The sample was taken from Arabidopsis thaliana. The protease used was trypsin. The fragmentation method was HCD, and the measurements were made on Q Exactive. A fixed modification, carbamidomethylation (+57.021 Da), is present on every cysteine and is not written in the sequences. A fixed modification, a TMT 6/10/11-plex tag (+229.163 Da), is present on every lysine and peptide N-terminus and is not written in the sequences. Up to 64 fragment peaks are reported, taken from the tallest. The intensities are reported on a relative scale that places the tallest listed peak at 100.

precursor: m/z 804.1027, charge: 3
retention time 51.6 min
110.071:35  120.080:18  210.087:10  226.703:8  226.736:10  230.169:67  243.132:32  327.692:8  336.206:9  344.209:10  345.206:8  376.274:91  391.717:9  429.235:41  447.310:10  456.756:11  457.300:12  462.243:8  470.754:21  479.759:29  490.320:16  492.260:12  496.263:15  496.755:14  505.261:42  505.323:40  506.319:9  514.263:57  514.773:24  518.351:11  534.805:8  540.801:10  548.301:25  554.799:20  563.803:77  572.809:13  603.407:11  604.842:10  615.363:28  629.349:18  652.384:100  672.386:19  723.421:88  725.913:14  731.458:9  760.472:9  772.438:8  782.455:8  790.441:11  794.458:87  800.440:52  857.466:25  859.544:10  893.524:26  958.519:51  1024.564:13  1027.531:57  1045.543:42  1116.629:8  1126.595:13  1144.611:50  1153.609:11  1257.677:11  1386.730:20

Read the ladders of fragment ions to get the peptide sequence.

The precursor appears at m/z 804.1027 with charge 3+; its neutral mass is 2409.286 Da.

The y series goes from the C-terminus, and its starting value is water plus a proton (19.018):
y1 376.274: +357.256 = K(+229.16)
y2 505.323: +129.049 = E
y3 652.384: +147.061 = F
y4 723.421: +71.037 = A
y5 794.458: +71.037 = A
y6 893.524: +99.066 = V
y7 1024.564: +131.040 = M
y8 1153.609: +129.045 = E
Final y -> MH+: 1256.68 = a gap, not read here

Stepping through the b ions from the N-terminus, beginning from a proton (1.007):
b1 344.209: +343.202 = N with the terminal +229.16
b2 457.300: +113.091 = L/I
b4 615.363: +158.063 = possibly A + S, or G + T
b5 672.386: +57.023 = G
b6 800.440: +128.054 = Q
b7 857.466: +57.026 = G
b8 958.519: +101.053 = T
b9 1045.543: +87.024 = S
b10 1144.611: +99.068 = V
b12 1386.730: +242.119 = possibly E + L/I, or N + Q

Across the two ladders, b 1144.611 to the complement of y 1153.609: 113.08 = L/I

From these steps alone: NL{158.063}GQGTSVLEMVAAFEK. Any L could be I.

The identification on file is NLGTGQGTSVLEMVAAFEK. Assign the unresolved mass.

GT accounts for the 158.063 gap (calc. 158.069).
Peptide mass: 2409.298 Da (calculated).

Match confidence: firm, 99%
Assigned peaks: {"y1 +K": 376.27, "y2 +E": 505.32, "y3 +F": 652.38, "y4 +A": 723.42, "y5 +A": 794.46, "y6 +V": 893.52, "y7 +M": 1024.56, "y8 +E": 1153.61, "b1 +N": 344.21, "b2 +L": 457.30, "b4 +GT": 615.36, "b5 +G": 672.39, "b6 +Q": 800.44, "b7 +G": 857.47, "b8 +T": 958.52, "b9 +S": 1045.54, "b10 +V": 1144.61, "b12 +LE": 1386.73, "b9-H2O": 1027.53, "b10-H2O": 1126.60, "a6": 772.44, "a10": 1116.63, "internal LE": 243.13, "internal SVLE": 429.24, "immonium F": 120.08, "tag ion": 230.17, "y2 iso1": 506.32}